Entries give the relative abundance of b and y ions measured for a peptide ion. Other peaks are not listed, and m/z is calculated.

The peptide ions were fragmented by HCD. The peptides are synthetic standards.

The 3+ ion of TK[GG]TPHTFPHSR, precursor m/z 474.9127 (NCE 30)
[175.119,80] <y(1)>
[248.635,290] <y(4)^2+>
[262.151,70] <y(2)>
[340.180,200] <b(5)^2+>
[344.193,130] <b(2)>
[390.704,120] <b(6)^2+>
[399.210,70] <y(3)>
[441.222,460] <y(7)^2+>
[445.241,70] <b(3)>
[489.749,320] <y(8)^2+>
[496.263,999] <y(4)>
[540.273,290] <y(9)^2+>
[643.331,360] <y(5)>
[661.342,150] <y(10)^2+>
[679.352,70] <b(5)>
[744.379,370] <y(6)>
[881.438,80] <y(7)>
[978.490,80] <y(8)>

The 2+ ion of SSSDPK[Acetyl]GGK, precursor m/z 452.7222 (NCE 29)
[147.113,110] <y(1)>
[175.071,410] <b(2)>
[204.134,10] <y(2)>
[261.156,150] <y(3)>
[264.661,160] <y(5)^2+>
[322.174,30] <y(6)^2+>
[365.690,20] <y(7)^2+>
[377.130,40] <b(4)>
[409.206,30] <y(8)^2+>
[431.261,80] <y(4)>
[528.314,999] <y(5)>
[643.341,200] <y(6)>
[730.373,659] <y(7)>
[817.405,80] <y(8)>

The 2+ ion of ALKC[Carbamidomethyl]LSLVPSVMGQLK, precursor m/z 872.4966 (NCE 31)
[147.113,40] <y(1)>
[185.128,10] <b(2)>
[260.197,60] <y(2)>
[313.223,50] <b(3)>
[388.255,30] <y(3)>
[445.277,80] <y(4)>
[473.254,220] <b(4)>
[576.317,100] <y(5)>
[586.338,150] <b(5)>
[673.370,60] <b(6)>
[675.386,40] <y(6)>
[762.418,20] <y(7)>
[780.436,190] <y(14)^2+>
[786.454,90] <b(7)>
[859.471,999] <y(8)>
[885.523,220] <b(8)>
[958.539,280] <y(9)>
[1071.623,140] <y(10)>
[1158.655,340] <y(11)>
[1271.739,130] <y(12)>
[1431.770,170] <y(13)>

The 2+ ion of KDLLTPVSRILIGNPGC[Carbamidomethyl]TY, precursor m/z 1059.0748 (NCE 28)
[182.081,70] <y(1)>
[244.129,120] <b(2)>
[283.129,30] <y(2)>
[357.213,90] <b(3)>
[443.159,90] <y(3)>
[470.297,120] <b(4)>
[571.345,270] <b(5)>
[597.234,999] <y(5)>
[711.277,40] <y(6)>
[760.962,90] <b(14)^2+>
[768.298,130] <y(7)>
[837.999,80] <b(16)^2+>
[881.382,110] <y(8)>
[918.014,230] <b(17)^2+>
[968.538,240] <b(18)^2+>
[994.466,50] <y(9)>
[1123.683,70] <b(10)>
[1236.767,100] <b(11)>
[1349.851,220] <b(12)>
[1406.873,40] <b(13)>
[1520.916,110] <b(14)>
[1546.805,100] <y(14)>

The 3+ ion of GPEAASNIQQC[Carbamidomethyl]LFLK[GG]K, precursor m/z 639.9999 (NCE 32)
[147.113,250] <y(1)>
[155.081,529] <b(2)>
[284.124,430] <b(3)>
[355.161,250] <b(4)>
[389.251,859] <y(2)>
[426.198,270] <b(5)>
[461.763,40] <y(6)^2+>
[502.335,649] <y(3)>
[589.821,30] <y(8)^2+>
[627.273,330] <b(7)>
[646.363,50] <y(9)^2+>
[649.403,999] <y(4)>
[740.357,160] <b(8)>
[762.487,490] <y(5)>
[782.419,60] <y(12)^2+>
[817.938,40] <y(13)^2+>
[868.416,100] <b(9)>
[922.518,649] <y(6)>
[996.474,50] <b(10)>
[1050.576,470] <y(7)>
[1178.635,310] <y(8)>
[1291.719,40] <y(9)>

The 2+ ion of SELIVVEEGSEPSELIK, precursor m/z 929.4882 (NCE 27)
[147.113,100] <y(1)>
[217.082,300] <b(2)>
[260.197,70] <y(2)>
[330.166,999] <b(3)>
[373.281,80] <y(3)>
[443.250,659] <b(4)>
[502.324,30] <y(4)>
[542.318,529] <b(5)>
[589.356,20] <y(5)>
[641.387,170] <b(6)>
[658.833,20] <y(12)^2+>
[686.408,649] <y(6)>
[708.367,20] <y(13)^2+>
[764.909,20] <y(14)^2+>
[770.429,100] <b(7)>
[815.451,140] <y(7)>
[899.472,80] <b(8)>
[902.483,210] <y(8)>
[956.494,60] <b(9)>
[959.504,709] <y(9)>
[1043.526,20] <b(10)>
[1088.547,450] <y(10)>
[1172.568,20] <b(11)>
[1217.590,829] <y(11)>
[1269.621,10] <b(12)>
[1316.658,949] <y(12)>
[1415.726,609] <y(13)>
[1528.810,80] <y(14)>
[1641.895,10] <y(15)>

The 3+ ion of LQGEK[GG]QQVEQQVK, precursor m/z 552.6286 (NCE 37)
[147.113,470] <y(1)>
[242.150,509] <b(2)>
[246.181,290] <y(2)>
[299.171,80] <b(3)>
[335.680,30] <b(5)^2+>
[374.240,180] <y(3)>
[399.709,60] <b(6)^2+>
[428.214,80] <b(4)>
[502.298,340] <y(4)>
[614.836,70] <y(9)^2+>
[631.341,999] <y(5)>
[670.352,90] <b(5)>
[730.409,709] <y(6)>
[798.410,50] <b(6)>
[858.468,400] <y(7)>
[926.469,60] <b(7)>
[986.527,250] <y(8)>

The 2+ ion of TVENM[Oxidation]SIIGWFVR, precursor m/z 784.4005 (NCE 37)
[175.119,310] <y(1)>
[201.123,400] <b(2)>
[274.187,100] <y(2)>
[330.166,70] <b(3)>
[421.256,300] <y(3)>
[591.244,30] <b(5)>
[607.335,150] <y(4)>
[664.357,979] <y(5)>
[777.441,999] <y(6)>
[890.525,330] <y(7)>
[977.557,609] <y(8)>
[1124.592,50] <y(9)>
[1238.635,50] <y(10)>
[1367.678,50] <y(11)>

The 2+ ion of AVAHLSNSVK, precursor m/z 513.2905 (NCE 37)
[147.113,649] <y(1)>
[171.113,679] <b(2)>
[242.150,60] <b(3)>
[246.181,160] <y(2)>
[290.166,20] <b(6)^2+>
[333.213,110] <y(3)>
[379.209,340] <b(4)>
[390.704,40] <b(8)^2+>
[392.719,999] <y(7)^2+>
[428.238,470] <y(8)^2+>
[447.256,120] <y(4)>
[477.772,70] <y(9)^2+>
[492.293,280] <b(5)>
[534.288,709] <y(5)>
[579.325,90] <b(6)>
[647.372,989] <y(6)>
[693.368,140] <b(7)>
[780.400,370] <b(8)>
[784.431,360] <y(7)>
[855.468,470] <y(8)>
[879.468,30] <b(9)>

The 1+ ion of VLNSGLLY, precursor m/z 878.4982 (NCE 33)
[182.081,55] <y(1)>
[213.160,638] <b(2)>
[295.165,389] <y(2)>
[327.203,458] <b(3)>
[414.235,111] <b(4)>
[471.256,999] <b(5)>
[584.340,624] <b(6)>
[697.424,97] <b(7)>